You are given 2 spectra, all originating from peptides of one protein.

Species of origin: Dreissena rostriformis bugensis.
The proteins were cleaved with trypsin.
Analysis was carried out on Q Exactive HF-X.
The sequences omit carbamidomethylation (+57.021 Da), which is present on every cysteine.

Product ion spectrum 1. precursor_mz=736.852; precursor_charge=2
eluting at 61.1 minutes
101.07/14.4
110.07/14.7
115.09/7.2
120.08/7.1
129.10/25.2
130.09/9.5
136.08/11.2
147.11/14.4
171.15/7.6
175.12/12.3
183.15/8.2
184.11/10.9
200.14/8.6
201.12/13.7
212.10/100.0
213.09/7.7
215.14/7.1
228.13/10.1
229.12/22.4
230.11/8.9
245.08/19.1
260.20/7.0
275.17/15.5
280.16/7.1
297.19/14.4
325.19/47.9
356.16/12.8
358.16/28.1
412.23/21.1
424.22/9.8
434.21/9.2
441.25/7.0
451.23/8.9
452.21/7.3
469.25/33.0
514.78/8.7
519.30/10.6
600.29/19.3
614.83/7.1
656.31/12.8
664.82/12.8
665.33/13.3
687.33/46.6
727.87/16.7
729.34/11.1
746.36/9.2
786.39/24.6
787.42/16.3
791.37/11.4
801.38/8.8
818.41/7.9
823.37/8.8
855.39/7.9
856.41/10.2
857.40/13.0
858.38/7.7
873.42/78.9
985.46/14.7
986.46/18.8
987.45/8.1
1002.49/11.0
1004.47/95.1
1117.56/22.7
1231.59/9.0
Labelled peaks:
147.11,y1
275.17,y3
412.23,y4
1117.56,y11
1231.59,y12
664.82,y13^2
356.16,b4
469.25,b5
600.29,b6
687.33,b7
786.39,b8
873.42,b9
1004.47,b10
129.10,y1-18
130.09,y1-17
200.14,y2-18
201.12,y2-17
856.41,y9-17
987.45,y10-17
656.31,y13-17^2
451.23,b5-18
452.21,b5-17
855.39,b9-18
986.46,b10-18
441.25,a5
184.11,int. PN-28
212.10,int. PN
228.13,int. NI
325.19,int. PNI
110.07,imm. H
665.33,y13^2 13C
Call: GSPNIMSVSMGHGAK
Confidence: confident
Alternative assignments: none found

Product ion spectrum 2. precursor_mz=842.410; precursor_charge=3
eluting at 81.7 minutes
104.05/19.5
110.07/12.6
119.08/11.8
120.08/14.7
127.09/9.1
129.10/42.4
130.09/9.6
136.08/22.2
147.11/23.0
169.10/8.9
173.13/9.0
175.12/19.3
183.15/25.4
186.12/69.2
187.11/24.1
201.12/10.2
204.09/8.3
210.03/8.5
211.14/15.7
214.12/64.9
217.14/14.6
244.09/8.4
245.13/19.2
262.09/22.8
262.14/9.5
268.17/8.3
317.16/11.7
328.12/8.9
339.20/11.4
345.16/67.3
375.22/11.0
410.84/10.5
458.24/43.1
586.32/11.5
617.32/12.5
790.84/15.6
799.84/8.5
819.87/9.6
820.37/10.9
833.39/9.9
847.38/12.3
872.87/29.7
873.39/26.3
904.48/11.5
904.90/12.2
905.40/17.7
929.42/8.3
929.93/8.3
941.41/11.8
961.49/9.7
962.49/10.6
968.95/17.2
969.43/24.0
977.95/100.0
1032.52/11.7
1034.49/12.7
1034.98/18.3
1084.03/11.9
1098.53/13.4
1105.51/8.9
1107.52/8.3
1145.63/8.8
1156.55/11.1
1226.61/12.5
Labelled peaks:
147.11,y1
262.14,y2
375.22,y3
961.49,y8
1098.53,y9
1226.61,y11
872.87,y16^2
929.42,y17^2
977.95,y18^2
1034.49,y19^2
1156.55,y21^2
214.12,b2
345.16,b3
458.24,b4
129.10,y1-18
130.09,y1-17
799.84,y14-18^2
968.95,y18-18^2
969.43,y18-17^2
186.12,a2
317.16,a3
183.15,int. LP-28
211.14,int. LP
217.14,int. ML-28
244.09,int. NE
245.13,int. ML
268.17,int. PIG
339.20,int. PIGA
104.05,imm. M
110.07,imm. H
962.49,y8 13C
Call: NVMLLPIGACDDGAHSQNEKIDK
Confidence: confident
Alternative assignments: none found

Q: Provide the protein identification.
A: Peptidase M20 dimerisation domain-containing protein (DPMN_000796, A0A9D4RS62, Dreissena polymorpha).

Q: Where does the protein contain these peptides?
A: GSPNIMSVSMGHGAK (366-380), NVMLLPIGACDDGAHSQNEKIDK (428-450).

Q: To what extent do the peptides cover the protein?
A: Of 458 residues, they cover 38 (8%).